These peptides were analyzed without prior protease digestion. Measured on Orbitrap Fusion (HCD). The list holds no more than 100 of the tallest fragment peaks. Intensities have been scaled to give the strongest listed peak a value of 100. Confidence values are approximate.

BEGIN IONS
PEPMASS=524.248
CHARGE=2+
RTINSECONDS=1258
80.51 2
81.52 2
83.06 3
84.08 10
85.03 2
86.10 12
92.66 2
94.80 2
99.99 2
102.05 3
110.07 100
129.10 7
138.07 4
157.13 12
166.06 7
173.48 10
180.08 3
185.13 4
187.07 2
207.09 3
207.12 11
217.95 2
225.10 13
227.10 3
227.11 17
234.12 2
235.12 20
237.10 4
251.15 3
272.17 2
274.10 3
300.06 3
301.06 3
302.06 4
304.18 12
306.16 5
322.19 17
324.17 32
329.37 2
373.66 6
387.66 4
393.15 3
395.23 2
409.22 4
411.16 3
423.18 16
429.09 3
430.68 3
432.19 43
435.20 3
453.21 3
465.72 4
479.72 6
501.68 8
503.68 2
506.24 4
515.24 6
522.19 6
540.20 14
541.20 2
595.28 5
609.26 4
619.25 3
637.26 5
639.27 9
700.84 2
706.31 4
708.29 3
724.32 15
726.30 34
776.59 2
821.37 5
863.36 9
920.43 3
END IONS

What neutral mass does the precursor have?
Taking the proton mass 1.00728 off the m/z and then multiplying by 2 gives 1046.481 Da.

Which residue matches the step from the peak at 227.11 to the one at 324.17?
A residue mass of 97.05, that of proline (P), matches the observed gap of 97.06.

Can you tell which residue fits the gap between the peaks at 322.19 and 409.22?
With a residue mass of 87.03, serine (S) matches the gap of 87.03.

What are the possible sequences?
ALHSGEEPHA 99%

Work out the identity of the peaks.
86.10 is immonium L/I | 102.05 is immonium E | 110.07 is immonium H | 157.13 is a2+ | 185.13 is b2+ | 187.07 is int(GE) | 207.09 is int(HS-H2O) | 207.12 is int(PH-CO) | 225.10 is int(HS) | 227.10 is int(EP) | 227.11 is y2+ | 235.12 is int(PH) | 251.15 is int(LH) | 274.10 is int(SGE) | 304.18 is b3-H2O+ | 306.16 is y3-H2O+ | 322.19 is b3+ | 324.17 is y3+ | 409.22 is b4+ | 411.16 is int(HSGE) | 423.18 is y8-H2O++ | 432.19 is y8++ | 435.20 is y4-H2O+ | 453.21 is y4+ | 479.72 is b9++ | 515.24 is precursor-H2O++ | 595.28 is b6+ | 639.27 is y6+ | 706.31 is b7-H2O+ | 708.29 is y7-H2O+ | 724.32 is b7+ | 726.30 is y7+ | 821.37 is b8+ | 863.36 is y8+

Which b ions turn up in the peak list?
b2, b3, b4, b6, b7, b8 and b9.

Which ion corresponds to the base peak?
You are looking at immonium H at m/z 110.07, which corresponds to the immonium ion of histidine.

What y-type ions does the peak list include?
y2, y3, y4, y6, y7 and y8.